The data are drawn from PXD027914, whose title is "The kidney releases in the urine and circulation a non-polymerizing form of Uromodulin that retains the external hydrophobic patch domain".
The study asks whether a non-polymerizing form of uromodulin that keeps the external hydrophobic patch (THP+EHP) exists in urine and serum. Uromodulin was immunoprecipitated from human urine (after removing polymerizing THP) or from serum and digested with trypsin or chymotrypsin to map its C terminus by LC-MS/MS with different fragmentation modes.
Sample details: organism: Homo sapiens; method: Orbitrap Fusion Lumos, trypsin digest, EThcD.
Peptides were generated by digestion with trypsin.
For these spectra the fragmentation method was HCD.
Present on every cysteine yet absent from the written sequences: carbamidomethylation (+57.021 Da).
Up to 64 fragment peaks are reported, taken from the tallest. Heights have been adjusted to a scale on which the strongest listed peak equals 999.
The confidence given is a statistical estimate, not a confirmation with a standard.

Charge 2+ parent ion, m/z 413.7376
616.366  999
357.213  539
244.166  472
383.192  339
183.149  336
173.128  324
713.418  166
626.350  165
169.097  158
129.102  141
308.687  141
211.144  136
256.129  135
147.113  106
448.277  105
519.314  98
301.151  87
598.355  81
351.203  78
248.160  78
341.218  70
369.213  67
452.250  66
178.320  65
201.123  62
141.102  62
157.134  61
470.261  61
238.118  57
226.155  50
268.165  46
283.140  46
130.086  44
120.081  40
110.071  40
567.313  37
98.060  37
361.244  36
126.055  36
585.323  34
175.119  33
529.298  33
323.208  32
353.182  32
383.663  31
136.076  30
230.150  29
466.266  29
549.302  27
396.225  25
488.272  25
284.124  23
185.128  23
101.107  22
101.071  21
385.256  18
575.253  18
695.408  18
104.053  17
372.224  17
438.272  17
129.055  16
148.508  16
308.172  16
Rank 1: SLPAVDPK [98%]
Mods: none
Matched intensity: 32%
Bonds covered: 5 of 7
Observed mass: 825.461 Da
Residues the ladder does not order: S1-L2, V5-D6
Matched peaks: imm. K (101.107) | y1-H2O (129.102) | y1-NH3 (130.086) | y1 (147.113) | a2 (173.128) | b2 (201.123) | y2-H2O (226.155) | y2 (244.166) | int PAV (268.165) | a4 (341.218) | b4-H2O (351.203) | b4 (369.213) | int PAVD (383.192) | y5 (529.298) | y6 (626.350)